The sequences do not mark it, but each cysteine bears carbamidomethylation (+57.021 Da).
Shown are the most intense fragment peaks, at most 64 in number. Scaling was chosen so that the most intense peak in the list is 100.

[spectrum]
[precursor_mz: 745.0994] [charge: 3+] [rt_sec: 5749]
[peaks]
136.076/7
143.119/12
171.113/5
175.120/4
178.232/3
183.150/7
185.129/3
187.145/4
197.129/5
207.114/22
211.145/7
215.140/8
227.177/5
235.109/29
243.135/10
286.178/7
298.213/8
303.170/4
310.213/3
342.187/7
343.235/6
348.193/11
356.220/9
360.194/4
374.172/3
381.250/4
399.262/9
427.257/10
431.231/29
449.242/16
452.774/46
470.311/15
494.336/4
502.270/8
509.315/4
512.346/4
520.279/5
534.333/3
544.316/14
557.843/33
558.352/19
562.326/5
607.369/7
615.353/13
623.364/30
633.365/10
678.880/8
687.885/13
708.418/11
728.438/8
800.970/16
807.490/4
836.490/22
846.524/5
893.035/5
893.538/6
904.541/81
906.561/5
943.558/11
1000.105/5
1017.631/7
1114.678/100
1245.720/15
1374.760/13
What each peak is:
* 175.120 = y1 +R
* 470.311 = y4 +PVV
* 607.369 = y5 +H
* 708.418 = y6 +T
* 807.490 = y7 +V
* 904.541 = y8 +P
* 452.774 = y8^2
* 1017.631 = y9 +L
* 509.315 = y9^2
* 1114.678 = y10 +P
* 557.843 = y10^2
* 1245.720 = y11 +M
* 623.364 = y11^2
* 1374.760 = y12 +E
* 687.885 = y12^2
* 800.970 = y14^2 +LL
* 836.490 = y15^2 +A
* 893.035 = y16^2 +I
* 943.558 = y17^2 +T
* 1000.105 = y18^2 +I
* 235.109 = b2 +AY
* 348.193 = b3 +I
* 449.242 = b4 +T
* 562.326 = b5 +I
* 633.365 = b6 +A
* 678.880 = y12-H2O^2
* 431.231 = b4-H2O
* 544.316 = b5-H2O
* 615.353 = b6-H2O
* 728.438 = b7-H2O
* 207.114 = a2
* 534.333 = a5
* 183.150 = PL-CO internal
* 185.129 = IA internal
* 187.145 = IT-CO internal
* 197.129 = PV internal
* 211.145 = PL internal
* 215.140 = IT internal
* 227.177 = LL internal
* 243.135 = LE internal
* 286.178 = TIA internal
* 298.213 = IAL internal
* 310.213 = LPV internal
* 342.187 = MPL internal
* 356.220 = LLE internal
* 399.262 = ITIA internal
* 427.257 = ALLE internal
* 136.076 = Y immonium
* 893.538 = y16^2 iso1
Top hit: AYITIALLEMPLPVTHPVVR - 99%
Mods: none | Calculated mass: 2232.2704 Da | Intensity explained: 89% | Bond coverage: 15 of 19 | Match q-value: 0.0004 | Observed mass: 2232.276 Da | Cleavage: one end was not made by the enzyme | Residues the ladder does not order: A1-Y2, P17-V19

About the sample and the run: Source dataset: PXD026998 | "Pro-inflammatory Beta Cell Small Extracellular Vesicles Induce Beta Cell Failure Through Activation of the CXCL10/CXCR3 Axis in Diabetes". The sample under study is from Mus musculus. Digest: trypsin. Recorded with HCD fragmentation (instrument: Orbitrap Fusion Lumos).